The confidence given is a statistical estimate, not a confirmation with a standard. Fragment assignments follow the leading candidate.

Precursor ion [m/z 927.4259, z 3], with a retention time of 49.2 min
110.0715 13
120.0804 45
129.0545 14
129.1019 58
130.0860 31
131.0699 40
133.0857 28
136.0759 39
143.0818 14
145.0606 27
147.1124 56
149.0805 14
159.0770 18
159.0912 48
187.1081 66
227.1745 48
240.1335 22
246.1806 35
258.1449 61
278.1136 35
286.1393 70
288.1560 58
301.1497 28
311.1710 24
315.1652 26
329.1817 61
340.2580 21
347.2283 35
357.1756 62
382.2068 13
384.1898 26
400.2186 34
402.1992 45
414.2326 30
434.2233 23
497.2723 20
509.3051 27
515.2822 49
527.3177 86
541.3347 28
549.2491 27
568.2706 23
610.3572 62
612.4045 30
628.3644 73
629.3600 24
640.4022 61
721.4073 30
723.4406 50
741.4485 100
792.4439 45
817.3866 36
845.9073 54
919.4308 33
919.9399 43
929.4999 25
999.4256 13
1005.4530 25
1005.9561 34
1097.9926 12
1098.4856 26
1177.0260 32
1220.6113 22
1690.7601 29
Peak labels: 147.1124 -> y1 +K | 246.1806 -> y2 +V | 347.2283 -> y3 +T | 721.4073 -> y7 | 792.4439 -> y8 +A | 929.4999 -> y9 +H | 1220.6113 -> y12 +GSF | 817.3866 -> y16++ | 845.9073 -> y17++ +G | 919.4308 -> y18++ +F | 1005.4530 -> y20++ +GD | 1097.9926 -> y22++ +GQ | 1177.0260 -> y24++ +GT | 286.1393 -> b3 +N[Deamidated]GL | 357.1756 -> b4 +A | 129.1019 -> y1-H2O | 130.0860 -> y1-NH3 | 568.2706 -> b7-H2O | 145.0606 -> a2 | 258.1449 -> a3 | 329.1817 -> a4 | 288.1560 -> int SSL | 301.1497 -> int AAGT | 110.0715 -> H immonium | 120.0804 -> F immonium | 919.9399 -> y18++ M+1 | 1005.9561 -> y20++ M+1 | 1098.4856 -> y22++ M+1
Best candidate: N[Deamidated]GLAAGTGQGDFGPNSDGSFHASSSLTVK [fairly high]
Modified residues: deamidation on N1
Share of listed intensity explained: 45%
Measured neutral mass: 2779.256 Da
Residues whose order the peaks leave open: N1-L3, G6-T7, G8-Q9, G10-D11, P14-D17, G18-F20, S23-L26

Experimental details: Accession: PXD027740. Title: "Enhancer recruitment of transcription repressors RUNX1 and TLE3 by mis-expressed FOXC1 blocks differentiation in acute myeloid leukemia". The sample was taken from Homo sapiens. Recorded for this sample: clinical group: acute myeloid leukemia; treatment: FOXC1 antibody pull-down; extract: RIME immunoprecipitate. Digestion enzyme: trypsin. Instrument used: Q Exactive. Fragmentation used: HCD.